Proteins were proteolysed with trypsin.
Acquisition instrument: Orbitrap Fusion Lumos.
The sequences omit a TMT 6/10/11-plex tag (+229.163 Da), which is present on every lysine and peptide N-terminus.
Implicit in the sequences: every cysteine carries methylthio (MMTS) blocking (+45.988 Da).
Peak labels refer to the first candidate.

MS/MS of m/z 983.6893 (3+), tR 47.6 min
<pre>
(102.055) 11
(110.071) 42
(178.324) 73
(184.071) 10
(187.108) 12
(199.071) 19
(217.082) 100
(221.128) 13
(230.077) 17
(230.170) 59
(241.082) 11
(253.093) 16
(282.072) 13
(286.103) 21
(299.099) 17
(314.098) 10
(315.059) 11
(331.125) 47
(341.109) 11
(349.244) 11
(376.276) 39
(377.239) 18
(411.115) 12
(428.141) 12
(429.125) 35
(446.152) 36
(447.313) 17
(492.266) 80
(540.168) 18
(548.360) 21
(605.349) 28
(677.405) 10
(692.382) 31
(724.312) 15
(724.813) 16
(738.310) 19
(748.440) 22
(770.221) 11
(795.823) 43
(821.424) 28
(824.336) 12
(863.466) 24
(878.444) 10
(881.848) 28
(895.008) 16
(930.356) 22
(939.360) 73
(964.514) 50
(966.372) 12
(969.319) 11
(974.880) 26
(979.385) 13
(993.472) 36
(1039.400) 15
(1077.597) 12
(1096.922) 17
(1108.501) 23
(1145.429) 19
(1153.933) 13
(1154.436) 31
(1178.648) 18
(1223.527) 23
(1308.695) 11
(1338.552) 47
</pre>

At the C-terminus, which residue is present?
Residue: glutamate (E).

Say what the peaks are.
* 217.082 = y2-H3PO4
* 492.266 = b2
* 939.360 = b15++
* 230.170 = intact tag
* 331.125 = y3-H3PO4
* 1338.552 = b10
* 795.823 = b12++
* 110.071 = imm H
* 446.152 = y4-H3PO4
* 993.472 = b7
* 1154.436 = b19++ M+1
* 692.382 = b4
* 881.848 = b14++
* 821.424 = b5
* 605.349 = b3
* 974.880 = b16++
* 1223.527 = b9
* 1108.501 = b8
* 930.356 = b15-H2O++
* 738.310 = b11++
* 1145.429 = b19-NH3++
* 377.239 = b1
* 230.077 = int ND
* 253.093 = int DH
* 1039.400 = b17++
* 1153.933 = b19++
* 824.336 = b13++
* 315.059 = y2
* 102.055 = imm E
* 349.244 = a1
* 878.444 = b6

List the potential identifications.
FDLSEGDDDDHDGDDAENDVDNS[Phospho]E, probability 0.99

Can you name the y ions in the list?
y2.

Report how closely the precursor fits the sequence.
The error is -0.2 ppm relative to the theoretical m/z of 983.6895.

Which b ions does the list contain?
b1, b2, b3, b4, b5, b6, b7, b8, b9, b10, b11, b12, b13, b14, b15, b16, b17 and b19.